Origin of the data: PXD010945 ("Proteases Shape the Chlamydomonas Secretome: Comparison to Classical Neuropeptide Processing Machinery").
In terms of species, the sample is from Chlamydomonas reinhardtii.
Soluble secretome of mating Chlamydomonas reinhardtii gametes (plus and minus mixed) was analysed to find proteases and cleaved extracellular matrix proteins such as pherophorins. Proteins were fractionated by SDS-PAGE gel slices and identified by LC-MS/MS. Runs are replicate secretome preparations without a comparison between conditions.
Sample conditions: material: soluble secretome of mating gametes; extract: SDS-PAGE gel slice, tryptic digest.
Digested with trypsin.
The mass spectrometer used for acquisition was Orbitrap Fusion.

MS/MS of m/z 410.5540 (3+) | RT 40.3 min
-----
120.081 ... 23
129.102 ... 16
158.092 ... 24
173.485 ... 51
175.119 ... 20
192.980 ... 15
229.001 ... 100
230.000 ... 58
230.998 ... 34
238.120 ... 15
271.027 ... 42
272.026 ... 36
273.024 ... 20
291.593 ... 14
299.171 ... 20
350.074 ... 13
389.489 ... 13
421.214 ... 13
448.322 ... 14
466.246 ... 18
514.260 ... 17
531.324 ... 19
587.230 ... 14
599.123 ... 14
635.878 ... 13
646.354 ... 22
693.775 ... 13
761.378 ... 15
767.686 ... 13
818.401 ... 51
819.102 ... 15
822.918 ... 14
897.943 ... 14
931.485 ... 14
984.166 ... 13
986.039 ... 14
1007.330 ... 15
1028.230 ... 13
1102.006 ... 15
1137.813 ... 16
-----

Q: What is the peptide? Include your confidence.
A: NAIIGDDEVKR
Probability correct: 99%
Alternatives: none close

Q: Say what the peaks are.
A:
m/z 158.092: a(2)+
m/z 175.119: y(1)+
m/z 299.171: b(3)+
m/z 466.246: y(8)++
m/z 531.324: y(4)+
m/z 646.354: y(5)+
m/z 761.378: y(6)+
m/z 818.401: y(7)+
m/z 931.485: y(8)+

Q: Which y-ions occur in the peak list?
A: y1, y4, y5, y6, y7 and y8.

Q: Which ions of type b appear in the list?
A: b3.

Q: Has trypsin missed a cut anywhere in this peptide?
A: 1 skipped, after K10.

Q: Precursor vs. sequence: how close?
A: Using the theoretical m/z of 410.5543, one obtains an error of -0.8 ppm.